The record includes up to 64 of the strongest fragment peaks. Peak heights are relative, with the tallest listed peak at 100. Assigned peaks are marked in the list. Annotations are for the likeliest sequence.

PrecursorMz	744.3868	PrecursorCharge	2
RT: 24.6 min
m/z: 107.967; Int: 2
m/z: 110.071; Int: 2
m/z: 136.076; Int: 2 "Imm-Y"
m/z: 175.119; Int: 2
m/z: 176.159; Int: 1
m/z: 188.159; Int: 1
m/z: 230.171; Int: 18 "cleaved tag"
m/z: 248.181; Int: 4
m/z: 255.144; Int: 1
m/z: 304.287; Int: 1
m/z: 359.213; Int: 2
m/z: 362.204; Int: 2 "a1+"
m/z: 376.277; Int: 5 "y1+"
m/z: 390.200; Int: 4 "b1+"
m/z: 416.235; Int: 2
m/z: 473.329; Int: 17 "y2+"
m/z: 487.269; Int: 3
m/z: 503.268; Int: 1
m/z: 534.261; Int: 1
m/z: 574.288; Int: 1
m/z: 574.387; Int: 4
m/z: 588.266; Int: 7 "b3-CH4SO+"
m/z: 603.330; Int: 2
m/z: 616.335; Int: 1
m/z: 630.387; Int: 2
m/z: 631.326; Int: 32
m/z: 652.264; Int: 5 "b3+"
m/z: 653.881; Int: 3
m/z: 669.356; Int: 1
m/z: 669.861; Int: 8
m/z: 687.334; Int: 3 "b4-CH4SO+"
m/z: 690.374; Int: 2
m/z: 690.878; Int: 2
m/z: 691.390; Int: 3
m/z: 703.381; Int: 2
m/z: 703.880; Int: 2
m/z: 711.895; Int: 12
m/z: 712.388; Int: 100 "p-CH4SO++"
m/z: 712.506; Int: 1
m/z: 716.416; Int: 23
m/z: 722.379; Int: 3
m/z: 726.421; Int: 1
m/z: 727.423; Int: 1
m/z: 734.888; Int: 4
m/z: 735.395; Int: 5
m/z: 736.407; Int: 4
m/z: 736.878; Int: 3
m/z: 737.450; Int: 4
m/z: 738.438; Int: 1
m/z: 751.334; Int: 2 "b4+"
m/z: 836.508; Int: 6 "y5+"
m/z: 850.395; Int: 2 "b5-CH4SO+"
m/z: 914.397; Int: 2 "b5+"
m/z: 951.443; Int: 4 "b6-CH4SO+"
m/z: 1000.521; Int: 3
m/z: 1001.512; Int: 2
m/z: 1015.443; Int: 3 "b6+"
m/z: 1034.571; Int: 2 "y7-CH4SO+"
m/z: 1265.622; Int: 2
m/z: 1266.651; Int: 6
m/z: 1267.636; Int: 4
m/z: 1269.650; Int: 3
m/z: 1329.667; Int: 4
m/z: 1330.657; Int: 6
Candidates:
1. [+229.1629]-C[+57.0215]M[+15.9949]DVYTPK[+229.1629] | 90%
Molecular formula: C59[13C]8H108N12[15N]2O19S2; Error: +1.7 ppm; Matched intensity: 50%; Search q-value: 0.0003; Order not fixed by the main ion series: M2-D3

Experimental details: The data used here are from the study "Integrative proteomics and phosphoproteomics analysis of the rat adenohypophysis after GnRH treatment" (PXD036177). Sample origin: Rattus norvegicus. Recorded for this sample: material: adenohypophysis; multiplexed conditions: negative control and GnRH (gonadorelin) treated. The proteins underwent trypsin digestion. MS2 spectra: HCD, acquired on Q Exactive HF.